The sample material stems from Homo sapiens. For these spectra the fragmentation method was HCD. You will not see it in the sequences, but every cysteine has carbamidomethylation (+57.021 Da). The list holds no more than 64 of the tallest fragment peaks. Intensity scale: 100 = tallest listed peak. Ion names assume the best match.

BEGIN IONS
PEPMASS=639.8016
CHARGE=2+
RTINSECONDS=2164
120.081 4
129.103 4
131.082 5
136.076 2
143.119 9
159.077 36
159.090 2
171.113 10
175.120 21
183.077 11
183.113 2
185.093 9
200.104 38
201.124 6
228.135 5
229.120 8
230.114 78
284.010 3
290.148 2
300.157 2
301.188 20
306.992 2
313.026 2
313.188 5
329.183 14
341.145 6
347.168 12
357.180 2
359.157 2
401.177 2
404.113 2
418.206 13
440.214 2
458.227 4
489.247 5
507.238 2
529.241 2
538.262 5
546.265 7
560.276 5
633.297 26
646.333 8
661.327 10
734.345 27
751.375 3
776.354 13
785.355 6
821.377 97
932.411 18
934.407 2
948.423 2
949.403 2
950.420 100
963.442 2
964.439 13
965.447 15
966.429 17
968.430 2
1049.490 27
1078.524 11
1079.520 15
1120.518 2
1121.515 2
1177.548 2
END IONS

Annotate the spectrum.
131.082: a2
143.119: int AV-CO
159.077: b2
171.113: int AV
175.120: y1
200.104: int QA
201.124: int VE-CO
228.135: int GAV
229.120: int VE
230.114: b3
290.148: y2
300.157: int AVE
301.188: a4
329.183: b4
347.168: y3
357.180: int GAVE
401.177: y4-NH3
418.206: y4
440.214: b5-H2O
458.227: b5
529.241: y5-NH3
546.265: y5
633.297: y6
734.345: y7
821.377: y8
932.411: y9-H2O
950.420: y9
1049.490: y10
1120.518: y11
1121.515: y11 13C
1177.548: y12

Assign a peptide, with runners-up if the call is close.
TGAVESTSQAGDR
Posterior probability: 99%

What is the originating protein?
Protein kinase C and casein kinase substrate in neurons protein 1 (PACSIN1, Q9BY11), residues 332 to 344.

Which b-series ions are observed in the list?
b2, b3, b4 and b5.